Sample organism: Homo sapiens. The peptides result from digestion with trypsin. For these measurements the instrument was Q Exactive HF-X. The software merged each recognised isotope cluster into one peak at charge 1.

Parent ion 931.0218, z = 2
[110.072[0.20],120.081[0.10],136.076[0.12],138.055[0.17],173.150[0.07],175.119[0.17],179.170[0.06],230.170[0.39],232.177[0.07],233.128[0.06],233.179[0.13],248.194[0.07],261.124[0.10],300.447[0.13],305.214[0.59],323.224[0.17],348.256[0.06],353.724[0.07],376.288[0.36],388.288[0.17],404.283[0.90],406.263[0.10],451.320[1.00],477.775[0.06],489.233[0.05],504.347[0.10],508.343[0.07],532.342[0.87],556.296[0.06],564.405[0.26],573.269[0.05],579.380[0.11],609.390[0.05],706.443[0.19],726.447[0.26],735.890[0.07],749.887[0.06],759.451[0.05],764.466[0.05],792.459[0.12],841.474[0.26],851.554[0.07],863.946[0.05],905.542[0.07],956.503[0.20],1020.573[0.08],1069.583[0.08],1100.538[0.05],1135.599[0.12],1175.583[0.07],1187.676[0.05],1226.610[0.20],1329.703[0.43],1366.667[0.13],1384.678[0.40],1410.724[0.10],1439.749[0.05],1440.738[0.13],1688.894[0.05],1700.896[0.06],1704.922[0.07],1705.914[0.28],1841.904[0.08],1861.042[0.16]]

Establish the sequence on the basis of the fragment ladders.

Neutral precursor mass: 1860.029 Da, from m/z 931.0218 at charge 2+.

y ladder as read from the C-terminus, with water plus a proton (19.018) as the base:
y1 451.320: +432.302 = K(+304.21)
y2 579.380: +128.060 = Q
y3 726.447: +147.067 = F
y4 841.474: +115.027 = D
y5 956.503: +115.029 = D
y6 1069.583: +113.080 = L/I
y8 1329.703: +260.120 = possibly L/I + M(+15.99), or P + Y (order not shown)
Mass difference, last y ion to MH+: 531.33 = possibly A + R, or L/I + N, or Q + V, after taking off the terminal +304.21 (order not shown)

Reading from the N-terminal end, the b series starts at a proton (1.007):
b1 404.283: +403.276 = V with the terminal +304.21
b2 532.342: +128.059 = Q
b4 792.459: +260.117 = possibly L/I + M(+15.99), or P + Y (order not shown)
b5 905.542: +113.083 = L/I
b6 1020.573: +115.031 = D
b7 1135.599: +115.026 = D
b9 1410.724: +275.125 = possibly F + Q (order not shown)
Last b ion to MH+ minus water: 432.30 = K(+304.21)

These steps get as far as [TMTpro]-VQ[260.117]LDDFQK[TMTpro], leaving the gaps open. Each L may be isoleucine.

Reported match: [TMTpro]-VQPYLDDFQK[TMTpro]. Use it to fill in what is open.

PY accounts for the 260.117 gap (calc. 260.116).
The peptide's calculated mass is 1860.028 Da.

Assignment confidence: 99%
Peaks accounted for: 120.081 = Imm-F, 136.076 = Imm-Y, 233.128 = int(PY-CO), 261.124 = int(PY), 305.214 = cleaved tag, 376.288 = a1+, 404.283 = b1+, 451.320 = y1+, 489.233 = int(PYLD), 504.347 = a2+, 532.342 = b2+, 579.380 = y2+, 726.447 = y3+, 764.466 = a4+, 792.459 = b4+, 841.474 = y4+, 905.542 = b5+, 956.503 = y5+, 1020.573 = b6+, 1069.583 = y6+, 1135.599 = b7+, 1329.703 = y8+, 1410.724 = b9+, 1439.749 = y9-H2O+, 1440.738 = y9-NH3+, 1861.042 = precursor+